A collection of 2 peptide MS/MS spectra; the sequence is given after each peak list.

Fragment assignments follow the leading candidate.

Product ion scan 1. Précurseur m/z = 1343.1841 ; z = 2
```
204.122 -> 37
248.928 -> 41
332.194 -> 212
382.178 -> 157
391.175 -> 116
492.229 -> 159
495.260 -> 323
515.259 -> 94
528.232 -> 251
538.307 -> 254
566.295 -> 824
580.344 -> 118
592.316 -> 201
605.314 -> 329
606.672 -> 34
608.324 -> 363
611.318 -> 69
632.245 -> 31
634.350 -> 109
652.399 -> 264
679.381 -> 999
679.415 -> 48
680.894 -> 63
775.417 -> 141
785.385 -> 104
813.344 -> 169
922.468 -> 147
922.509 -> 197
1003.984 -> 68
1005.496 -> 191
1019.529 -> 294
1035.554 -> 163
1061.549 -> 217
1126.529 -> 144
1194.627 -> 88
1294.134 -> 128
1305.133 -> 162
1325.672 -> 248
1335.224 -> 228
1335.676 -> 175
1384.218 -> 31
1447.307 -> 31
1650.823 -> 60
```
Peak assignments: 391.175 y3 | 492.229 y4 | 605.314 y5 | 775.417 y7 | 1019.529 y9 | 1650.823 y16 | 1003.984 y20++ | 382.178 b3 | 495.260 b4 | 566.295 b5 | 679.381 b6 | 1035.554 b10 | 332.194 internal FIA
Rank 1: AYFIAIPTSAGTGSEVTPFAVITDEK
Assignment confidence: 90%
Other contenders: nothing close

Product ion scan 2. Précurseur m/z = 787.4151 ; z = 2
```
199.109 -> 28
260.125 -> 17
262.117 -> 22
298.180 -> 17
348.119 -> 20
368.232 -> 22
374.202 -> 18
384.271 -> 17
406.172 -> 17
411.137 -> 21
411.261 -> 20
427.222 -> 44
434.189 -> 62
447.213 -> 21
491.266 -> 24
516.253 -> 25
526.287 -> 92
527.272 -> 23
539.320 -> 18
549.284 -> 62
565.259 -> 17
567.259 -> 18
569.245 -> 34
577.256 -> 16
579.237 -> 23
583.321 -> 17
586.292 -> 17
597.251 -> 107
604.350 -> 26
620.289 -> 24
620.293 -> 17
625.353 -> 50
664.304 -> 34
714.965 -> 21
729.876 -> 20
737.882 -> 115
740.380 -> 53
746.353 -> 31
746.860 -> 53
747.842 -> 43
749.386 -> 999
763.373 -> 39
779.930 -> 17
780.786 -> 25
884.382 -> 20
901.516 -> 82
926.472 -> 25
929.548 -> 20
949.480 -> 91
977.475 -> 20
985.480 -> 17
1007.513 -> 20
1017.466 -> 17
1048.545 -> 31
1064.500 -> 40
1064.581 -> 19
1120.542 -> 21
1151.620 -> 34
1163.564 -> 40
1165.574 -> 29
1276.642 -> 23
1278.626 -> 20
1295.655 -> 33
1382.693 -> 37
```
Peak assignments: 549.284 y4 | 664.304 y5 | 763.373 y6 | 949.480 y8 | 1048.545 y9 | 1163.564 y10 | 1276.642 y11 | 737.882 y13++ | 298.180 b3 | 411.261 b4 | 526.287 b5 | 625.353 b6 | 746.353 y6-NH3 | 516.253 y9-NH3++
Rank 1: VPTLDVSVVDLTC[Carbamidomethyl]R
Assignment confidence: 99%
Other contenders: nothing close

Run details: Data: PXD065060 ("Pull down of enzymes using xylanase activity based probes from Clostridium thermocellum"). Taxon: Acetivibrio thermocellus DSM 2360. Protein cleavage by trypsin. The measurements were made on timsTOF HT.